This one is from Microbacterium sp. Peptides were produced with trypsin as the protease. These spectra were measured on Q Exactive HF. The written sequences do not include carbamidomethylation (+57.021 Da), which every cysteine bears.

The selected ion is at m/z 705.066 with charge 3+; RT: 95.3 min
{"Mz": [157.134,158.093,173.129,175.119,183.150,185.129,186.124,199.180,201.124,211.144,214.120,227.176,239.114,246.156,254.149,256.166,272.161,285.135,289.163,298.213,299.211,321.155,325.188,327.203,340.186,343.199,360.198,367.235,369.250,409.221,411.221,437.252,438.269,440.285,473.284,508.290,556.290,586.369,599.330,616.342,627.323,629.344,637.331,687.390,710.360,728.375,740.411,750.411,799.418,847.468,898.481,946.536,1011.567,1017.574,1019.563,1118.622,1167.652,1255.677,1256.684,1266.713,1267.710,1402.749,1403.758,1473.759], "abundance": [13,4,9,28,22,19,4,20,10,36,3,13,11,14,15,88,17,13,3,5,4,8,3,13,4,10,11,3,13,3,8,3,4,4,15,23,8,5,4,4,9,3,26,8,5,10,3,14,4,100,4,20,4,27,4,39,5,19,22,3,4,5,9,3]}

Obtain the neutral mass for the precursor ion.
The expression (m/z − 1.00728) × 3 evaluates to 2112.176 Da.

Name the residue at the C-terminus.
Arginine, symbol R.

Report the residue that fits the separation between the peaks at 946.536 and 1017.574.
The gap equals 71.038 and corresponds to alanine (A), which has a residue mass of 71.037.

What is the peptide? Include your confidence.
- AAILASLAFHTAVPLEAVYR, probability 99%

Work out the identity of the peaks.
157.134: internal AI-CO, 158.093: y1-NH3, 173.129: internal SL-CO, 175.119: y1, 183.150: internal PL-CO, 185.129: internal AI, 199.180: internal IL-CO, 201.124: internal SL, 211.144: internal PL, 227.176: internal IL, 239.114: internal HT, 254.149: internal LAS-H2O, 256.166: b3, 272.161: internal LAS, 285.135: internal FH, 298.213: internal AIL, 321.155: y2-NH3, 340.186: internal PLE, 343.199: internal ASLA, 369.250: b4, 409.221: internal HTAV, 411.221: internal PLEA, 437.252: y3, 440.285: b5, 508.290: y4, 637.331: y5, 750.411: y6, 847.468: y7, 946.536: y8, 1017.574: y9, 1118.622: y10, 1167.652: b12, 1255.677: y11, 1256.684: y11 iso1, 1266.713: b13, 1267.710: b13 iso1, 1402.749: y12

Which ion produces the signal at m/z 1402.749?
At m/z 1402.749 the ion is y12, which denotes the last 12 residues (FHTAVPLEAVYR), charge 1+.

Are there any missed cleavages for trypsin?
None.